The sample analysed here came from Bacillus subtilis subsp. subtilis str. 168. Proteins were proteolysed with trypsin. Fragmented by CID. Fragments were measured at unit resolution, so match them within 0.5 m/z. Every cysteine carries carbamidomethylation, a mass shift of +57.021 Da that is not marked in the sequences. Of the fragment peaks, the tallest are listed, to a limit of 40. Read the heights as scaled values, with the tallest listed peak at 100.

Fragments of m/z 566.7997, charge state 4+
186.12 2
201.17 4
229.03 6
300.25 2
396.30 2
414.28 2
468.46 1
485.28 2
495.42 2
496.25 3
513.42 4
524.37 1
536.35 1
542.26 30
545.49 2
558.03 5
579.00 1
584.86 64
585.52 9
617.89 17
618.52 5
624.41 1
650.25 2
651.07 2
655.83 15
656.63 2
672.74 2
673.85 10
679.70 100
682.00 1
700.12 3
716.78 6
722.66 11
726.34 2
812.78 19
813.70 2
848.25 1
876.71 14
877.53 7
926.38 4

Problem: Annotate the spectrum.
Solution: 700.12 y12(2+), 812.78 y14(2+), 876.71 y16(2+), 584.86 y16(3+), 926.38 y17(2+), 617.89 y17(3+), 655.83 y18(3+), 722.66 y20(3+), 229.03 b2, 513.42 b5, 396.30 b4-H2O, 496.25 b5-NH3, 542.26 y14(3+) or a6, 673.85 y19-H2O(3+) or y19-NH3(3+), 679.70 y6 or y19(3+)

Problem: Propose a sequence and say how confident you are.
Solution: VEANVGAPQVAYRETFRTGAK (0.99)

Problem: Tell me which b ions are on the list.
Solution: b2 and b5.

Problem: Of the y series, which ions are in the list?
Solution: y12, y14, y16, y17, y18 and y20.

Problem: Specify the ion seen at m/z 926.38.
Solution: m/z 926.38 is due to y17(2+), that is, the last 17 residues (VGAPQVAYRETFRTGAK), charge 2+.

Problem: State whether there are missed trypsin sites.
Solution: n = 2; after R13 and R17.